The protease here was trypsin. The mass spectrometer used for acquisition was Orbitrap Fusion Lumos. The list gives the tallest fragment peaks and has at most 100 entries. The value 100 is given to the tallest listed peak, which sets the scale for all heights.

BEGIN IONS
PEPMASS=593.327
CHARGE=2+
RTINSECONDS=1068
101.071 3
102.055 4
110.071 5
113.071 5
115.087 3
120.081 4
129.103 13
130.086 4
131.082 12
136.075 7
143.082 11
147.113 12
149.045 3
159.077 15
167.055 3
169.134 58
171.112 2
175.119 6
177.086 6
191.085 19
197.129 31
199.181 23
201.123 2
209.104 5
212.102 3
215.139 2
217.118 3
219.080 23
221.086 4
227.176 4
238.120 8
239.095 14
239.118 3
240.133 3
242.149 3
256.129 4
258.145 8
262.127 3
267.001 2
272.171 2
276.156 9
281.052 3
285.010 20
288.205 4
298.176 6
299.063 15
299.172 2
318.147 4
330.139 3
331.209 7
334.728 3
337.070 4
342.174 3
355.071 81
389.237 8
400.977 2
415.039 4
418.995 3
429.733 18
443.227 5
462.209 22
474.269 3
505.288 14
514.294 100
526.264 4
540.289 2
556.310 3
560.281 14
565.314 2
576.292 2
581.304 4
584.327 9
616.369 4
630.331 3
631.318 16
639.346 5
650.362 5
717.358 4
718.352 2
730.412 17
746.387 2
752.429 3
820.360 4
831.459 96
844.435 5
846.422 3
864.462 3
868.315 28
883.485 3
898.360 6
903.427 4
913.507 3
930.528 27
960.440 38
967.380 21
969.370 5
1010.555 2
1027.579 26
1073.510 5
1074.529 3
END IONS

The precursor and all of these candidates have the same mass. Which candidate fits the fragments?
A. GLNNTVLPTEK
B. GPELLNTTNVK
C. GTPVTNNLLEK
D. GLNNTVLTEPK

C fits best. Series b and y, matched ions: 3 for A, 1 for B, 11 for C and 2 for D.

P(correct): 99%
Peak assignments: {"Imm-E": 102.055, "y1-H2O": 129.103, "y1-NH3": 130.086, "a2": 131.082, "y1": 147.113, "b2": 159.077, "b3-H2O": 238.120, "b3": 256.129, "y2-H2O": 258.145, "y2": 276.156, "int(TPV)": 298.176, "int(TNN)": 330.139, "y3": 389.237, "int(TNNL)": 443.227, "y9-H2O++": 505.288, "y9++": 514.294, "int(PVTNN)": 526.264, "y10-NH3++": 556.310, "precursor-H2O++": 584.327, "y5": 616.369, "int(PVTNNL)": 639.346, "y6": 730.412, "y7": 831.459, "y8-NH3": 913.507, "y8": 930.528, "y9-NH3": 1010.555, "y9": 1027.579}